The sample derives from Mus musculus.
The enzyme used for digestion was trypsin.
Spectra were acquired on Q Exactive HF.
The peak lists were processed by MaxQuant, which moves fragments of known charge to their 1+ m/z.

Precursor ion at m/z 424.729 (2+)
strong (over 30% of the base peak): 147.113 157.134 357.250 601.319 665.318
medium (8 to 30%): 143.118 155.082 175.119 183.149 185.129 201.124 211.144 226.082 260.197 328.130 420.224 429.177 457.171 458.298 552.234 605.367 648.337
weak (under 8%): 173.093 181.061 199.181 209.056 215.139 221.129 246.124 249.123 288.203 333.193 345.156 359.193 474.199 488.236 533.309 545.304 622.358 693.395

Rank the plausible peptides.
ENFTPLK
Chance of being right: 99%

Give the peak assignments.
147.11 [y1] | 226.08 [b2-H2O] | 260.20 [y2] | 357.25 [y3] | 458.30 [y4] | 474.20 [b4-H2O] | 605.37 [y5]

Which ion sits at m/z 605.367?
At m/z 605.367 the ion is y5, which denotes the last 5 residues (FTPLK), charge 1+.

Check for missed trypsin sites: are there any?
The peptide contains none.

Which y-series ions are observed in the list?
y1, y2, y3, y4 and y5.